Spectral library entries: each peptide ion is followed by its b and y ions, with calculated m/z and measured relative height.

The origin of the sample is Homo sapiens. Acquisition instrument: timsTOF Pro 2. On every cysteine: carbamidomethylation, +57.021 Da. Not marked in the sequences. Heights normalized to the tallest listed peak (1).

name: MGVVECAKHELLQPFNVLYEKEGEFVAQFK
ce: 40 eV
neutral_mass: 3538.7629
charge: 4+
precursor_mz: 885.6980
m_z: [976.990, 627.802, 592.345, 506.739, 684.344, 1143.594, 288.138, 1023.023, 656.333, 387.206, 927.456, 493.277, 1087.052, 1141.513, 516.249, 1311.658, 870.434, 875.411, 294.181, 676.279, 748.373, 571.260, 1474.720, 1367.681, 1182.615, 1333.187, 422.240, 900.962, 1054.520, 1623.802, 974.496, 796.900, 1495.740, 1559.772, 794.406, 591.811, 739.414, 1200.136, 1432.753, 1474.721, 925.478, 1587.805]
y: [1.000, 0.894, 0.805, 0.796, 0.788, 0.779, 0.752, 0.717, 0.664, 0.584, 0.558, 0.504, 0.487, 0.460, 0.442, 0.442, 0.434, 0.434, 0.407, 0.398, 0.336, 0.319, 0.319, 0.310, 0.301, 0.301, 0.292, 0.265, 0.257, 0.239, 0.212, 0.203, 0.195, 0.195, 0.115, 0.106, 0.097, 0.097, 0.097, 0.097, 0.089, 0.089]
ann: ["b17++", "b11++", "y5", "b9++", "b12++", "y19++", "b3", "y17++", "y11++", "b4", "b16++", "y4", "y18++", "b10", "b5", "y11", "b15++", "b8", "y2", "b6", "b13++", "b10++", "b25++", "b12", "y10", "y22++", "y3", "y15++", "y9", "b28++", "y16++", "b14++", "b13", "b27++", "y13++", "y10++", "y6", "y20++", "y24++", "y12", "y8", "y13"]

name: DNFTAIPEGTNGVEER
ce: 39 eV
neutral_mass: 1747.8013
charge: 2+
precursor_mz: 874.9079
m_z: [1087.501, 549.230, 377.146, 230.077, 1200.585, 1271.623, 1372.670, 433.204, 589.294, 703.337, 304.162, 861.406, 478.193, 1160.522, 662.314, 759.367, 804.385, 990.449]
y: [1.000, 0.917, 0.534, 0.295, 0.270, 0.254, 0.244, 0.192, 0.181, 0.161, 0.155, 0.124, 0.119, 0.057, 0.052, 0.052, 0.052, 0.052]
ann: ["y10", "b5", "b3", "b2", "y11", "y12", "y13", "y3", "y5", "y6", "y2", "y8", "b4", "b11", "b6", "b7", "y7", "y9"]

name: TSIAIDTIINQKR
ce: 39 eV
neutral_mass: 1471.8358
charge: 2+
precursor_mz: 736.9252
m_z: [987.558, 373.208, 872.531, 545.315, 431.272, 1171.679, 486.292, 1100.642, 302.171, 771.484, 815.451, 658.399, 601.319, 1284.763, 928.535]
y: [1.000, 0.833, 0.592, 0.586, 0.458, 0.385, 0.357, 0.341, 0.324, 0.240, 0.212, 0.190, 0.067, 0.061, 0.056]
ann: ["y8", "b4", "y7", "y4", "y3", "y10", "b5", "y9", "b3", "y6", "b8", "y5", "b6", "y11", "b9"]

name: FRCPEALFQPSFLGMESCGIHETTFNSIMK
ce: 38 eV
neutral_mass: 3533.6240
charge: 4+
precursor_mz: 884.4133
m_z: [874.424, 1193.547, 1149.551, 511.250, 971.429, 575.279, 437.716, 1021.492, 761.340, 690.303, 1101.505, 381.174, 877.398, 769.361, 1027.971, 391.237, 812.877, 667.322, 592.312, 464.207, 941.476, 739.381, 345.655, 478.269, 604.292, 278.153, 1207.578, 1537.714, 891.429, 955.950, 942.918, 840.428, 999.466, 1480.704, 304.177, 1377.683, 1070.519, 740.856, 1145.021, 1320.662, 561.260, 623.805, 1257.577, 660.834, 797.398, 689.345, 1233.064, 1333.636, 1079.481, 1387.653, 825.909, 1297.585, 1331.111, 1624.746]
y: [1.000, 0.844, 0.479, 0.478, 0.456, 0.427, 0.396, 0.354, 0.324, 0.244, 0.226, 0.213, 0.213, 0.181, 0.170, 0.159, 0.147, 0.145, 0.141, 0.139, 0.130, 0.128, 0.127, 0.127, 0.117, 0.107, 0.104, 0.100, 0.097, 0.097, 0.090, 0.080, 0.077, 0.077, 0.074, 0.071, 0.070, 0.068, 0.066, 0.066, 0.065, 0.060, 0.060, 0.056, 0.043, 0.040, 0.039, 0.039, 0.031, 0.031, 0.020, 0.017, 0.017, 0.015]
ann: ["b7", "y21++", "b9", "b8++", "y17++", "b9++", "b7++", "b8", "b6", "b5", "y19++", "b6++", "y15++", "y13++", "y18++", "y3", "y14++", "b11++", "y5", "b3", "y8", "y6", "b5++", "y4", "y10++", "y2", "y10", "y13", "b15++", "b16++", "y16++", "y7", "b17++", "b12", "b2", "y12", "y9", "b12++", "y20++", "y11", "b4", "b10++", "y22++", "y11++", "b13++", "y12++", "b21++", "b11", "b18++", "y24++", "b14++", "b22++", "y23++", "y14"]

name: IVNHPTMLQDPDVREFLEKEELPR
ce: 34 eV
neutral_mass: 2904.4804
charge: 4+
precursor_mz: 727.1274
m_z: [397.205, 772.925, 643.341, 878.965, 906.487, 681.330, 1149.572, 1068.033, 385.256, 645.340, 386.222, 830.439, 1160.631, 936.479, 514.298, 1122.570, 900.479, 793.403, 946.970, 1221.620, 662.362, 723.391, 464.262, 771.436, 1003.512, 1361.652, 1000.508]
y: [1.000, 0.782, 0.750, 0.481, 0.417, 0.410, 0.397, 0.372, 0.359, 0.353, 0.340, 0.314, 0.314, 0.301, 0.276, 0.276, 0.269, 0.263, 0.250, 0.224, 0.205, 0.128, 0.083, 0.077, 0.077, 0.070, 0.064]
ann: ["b7++", "y12++", "y5", "y14++", "b8", "b12++", "b10", "b18++", "y3", "y10++", "y6++", "y13++", "y9", "y15++", "y4", "y18++", "y7", "b7", "b16++", "y20++", "b6", "y11++", "b4", "y6", "b17++", "b12", "y16++"]

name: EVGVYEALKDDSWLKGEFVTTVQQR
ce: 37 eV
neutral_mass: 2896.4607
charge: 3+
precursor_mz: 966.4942
m_z: [646.852, 1257.137, 286.140, 1111.084, 431.236, 748.351, 839.949, 960.473, 1292.696, 1335.182, 1164.601, 867.441, 385.208, 631.352, 831.468, 582.804, 732.400, 978.537, 1075.566, 1175.605, 1234.123, 1298.152]
y: [1.000, 0.697, 0.633, 0.615, 0.560, 0.523, 0.514, 0.504, 0.477, 0.376, 0.367, 0.312, 0.257, 0.248, 0.220, 0.128, 0.101, 0.101, 0.092, 0.092, 0.092, 0.092]
ann: ["y11++", "y21++", "b3", "y19++", "y3", "b7", "y14++", "b17++", "y11", "y23++", "y10", "b15++", "b4", "y5", "y7", "y10++", "y6", "y8", "y18++", "y20++", "b22++", "b23++"]

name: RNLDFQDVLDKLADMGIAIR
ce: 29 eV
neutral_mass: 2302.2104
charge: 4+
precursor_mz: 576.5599
m_z: [499.262, 529.346, 959.534, 359.240, 288.203, 889.416, 846.450, 775.413, 1101.569, 472.324, 764.910, 601.832, 765.421, 774.389, 1216.596, 658.374, 646.331, 544.318, 445.212, 729.391, 1202.656, 707.908, 660.386, 988.485, 1087.629, 384.235, 1315.740]
y: [1.000, 0.500, 0.479, 0.421, 0.400, 0.400, 0.393, 0.386, 0.386, 0.371, 0.336, 0.314, 0.314, 0.307, 0.300, 0.286, 0.279, 0.221, 0.200, 0.200, 0.193, 0.186, 0.171, 0.171, 0.086, 0.079, 0.071]
ann: ["b4", "y5", "y9", "y3", "y2", "b7", "y8", "y7", "b9", "y4", "b13++", "y11++", "y14++", "b6", "b10", "y12++", "b5", "y10++", "b7++", "b12++", "y11", "y13++", "y6", "b8", "y10", "b3", "y12"]

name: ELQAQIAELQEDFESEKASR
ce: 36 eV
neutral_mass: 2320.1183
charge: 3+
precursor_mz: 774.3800
m_z: [371.193, 876.426, 663.302, 806.400, 940.455, 599.273, 819.884, 683.372, 975.974, 1567.724, 953.469, 442.230, 1040.003, 477.238, 883.452, 570.288, 784.365, 677.358, 1438.681, 243.134, 1197.538, 1325.597]
y: [1.000, 0.786, 0.726, 0.607, 0.583, 0.560, 0.548, 0.512, 0.512, 0.440, 0.405, 0.381, 0.369, 0.322, 0.274, 0.262, 0.167, 0.131, 0.131, 0.119, 0.119, 0.119]
ann: ["b3", "y15++", "y11++", "y7", "y16++", "y10++", "y14++", "b6", "y17++", "y13", "y8", "b4", "y18++", "y8++", "b8", "b5", "y13++", "y6", "y12", "b2", "y10", "y11"]

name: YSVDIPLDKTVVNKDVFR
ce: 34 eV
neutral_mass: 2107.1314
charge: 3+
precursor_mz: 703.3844
m_z: [765.936, 879.991, 1320.727, 822.478, 536.283, 616.332, 488.782, 778.421, 465.198, 976.557, 1077.605, 421.256, 929.525, 1205.700, 1231.657]
y: [1.000, 0.917, 0.871, 0.859, 0.718, 0.565, 0.506, 0.471, 0.459, 0.294, 0.259, 0.141, 0.129, 0.129, 0.129]
ann: ["y13++", "y15++", "y11", "y14++", "y4", "b11++", "y8++", "y6", "b4", "y8", "y9", "y3", "y16++", "y10", "b11"]

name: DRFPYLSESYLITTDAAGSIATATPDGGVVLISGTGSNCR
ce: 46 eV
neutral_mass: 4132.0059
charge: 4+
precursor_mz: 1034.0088
m_z: [936.954, 536.225, 686.333, 1273.126, 751.315, 1095.510, 794.891, 901.436, 694.294, 1044.500, 793.398, 838.347, 1591.798, 548.259, 419.204, 1163.584, 335.150, 1371.658, 1585.790, 593.246, 582.296, 1588.775, 951.431, 845.415, 1136.560, 1222.603, 449.193, 1319.674, 792.404, 1258.574, 1274.619, 1484.742]
y: [1.000, 0.903, 0.861, 0.764, 0.736, 0.722, 0.694, 0.611, 0.597, 0.583, 0.569, 0.514, 0.514, 0.500, 0.472, 0.472, 0.361, 0.361, 0.361, 0.347, 0.306, 0.306, 0.278, 0.167, 0.167, 0.167, 0.153, 0.153, 0.139, 0.139, 0.139, 0.139]
ann: ["b16++", "y4", "b11++", "b24++", "y7", "b9", "y16++", "b15++", "y6", "b19++", "b13++", "y8", "b31++", "b9++", "b3", "y11", "y2", "b11", "b13", "y5", "y11++", "y16", "y9", "y17++", "b21++", "b23++", "y3", "y13", "b6", "b10", "y27++", "b12"]

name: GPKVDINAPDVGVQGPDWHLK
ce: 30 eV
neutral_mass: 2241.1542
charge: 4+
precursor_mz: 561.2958
m_z: [398.211, 795.415, 497.272, 610.356, 397.256, 724.381, 1079.563, 382.245, 980.500, 724.370, 583.335, 724.399, 852.436, 1136.585, 698.362, 1350.680]
y: [1.000, 0.549, 0.539, 0.527, 0.517, 0.483, 0.483, 0.450, 0.450, 0.439, 0.406, 0.396, 0.297, 0.297, 0.286, 0.275]
ann: ["y6++", "y6", "b5", "b6", "y3", "b15++", "y9", "b4", "y18++", "y13++", "y4", "b7", "y7", "y10", "y5", "y12"]

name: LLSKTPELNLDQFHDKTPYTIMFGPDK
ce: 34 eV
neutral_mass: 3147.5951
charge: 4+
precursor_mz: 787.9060
m_z: [563.282, 359.193, 584.789, 1020.480, 962.967, 314.207, 416.214, 1397.713, 694.323, 807.407, 1255.107, 498.790, 543.350, 898.937, 940.499, 442.302, 908.455, 635.313, 756.874, 825.403, 282.145, 769.445, 818.938, 1171.605, 1224.683, 227.175, 996.572, 262.140, 555.332, 536.263, 1077.022, 1354.157, 1134.044, 1168.571, 882.529, 991.023, 1269.618, 1303.633, 1512.740, 750.409]
y: [1.000, 0.926, 0.777, 0.719, 0.661, 0.620, 0.488, 0.488, 0.471, 0.455, 0.455, 0.446, 0.446, 0.421, 0.413, 0.397, 0.380, 0.372, 0.372, 0.322, 0.314, 0.314, 0.306, 0.306, 0.264, 0.248, 0.248, 0.231, 0.231, 0.207, 0.207, 0.198, 0.124, 0.116, 0.091, 0.091, 0.091, 0.091, 0.091, 0.083]
ann: ["y5", "y3", "y10++", "y17++", "y16++", "b3", "y4", "y12", "y6", "y7", "y21++", "b9++", "b5", "y15++", "b16++", "b4", "y8", "y11++", "y13++", "y14++", "y5++", "b7", "b14++", "b20++", "b11", "b2", "b9", "y2", "b10++", "y9++", "y18++", "y23++", "y19++", "y10", "b8", "b17++", "y11", "y22++", "y13", "b13++"]

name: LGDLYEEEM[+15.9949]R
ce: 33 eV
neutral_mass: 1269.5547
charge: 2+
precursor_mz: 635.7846
m_z: [709.282, 286.140, 872.345, 580.240, 1157.478, 985.430, 451.197, 399.224, 322.154, 562.287, 1100.456]
y: [1.000, 0.952, 0.824, 0.745, 0.318, 0.287, 0.285, 0.280, 0.222, 0.157, 0.155]
ann: ["y5", "b3", "y6", "y4", "y9", "y7", "y3", "b4", "y2", "b5", "y8"]

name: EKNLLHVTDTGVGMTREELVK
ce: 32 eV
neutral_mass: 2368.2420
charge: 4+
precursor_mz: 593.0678
m_z: [581.318, 485.272, 886.454, 1434.726, 1062.561, 598.356, 874.499, 768.390, 359.265, 609.829, 817.925, 717.867, 468.269, 735.415, 1062.541, 503.273, 1319.699, 1161.630, 1218.651, 1307.695, 654.351]
y: [1.000, 0.631, 0.571, 0.384, 0.376, 0.331, 0.316, 0.308, 0.278, 0.263, 0.263, 0.218, 0.203, 0.188, 0.188, 0.180, 0.180, 0.165, 0.165, 0.090, 0.075]
ann: ["y10++", "b4", "y16++", "y13", "y9", "b5", "y7", "y14++", "y3", "y11++", "y15++", "y13++", "b8++", "b6", "b19++", "y8++", "y12", "y10", "y11", "b12", "b12++"]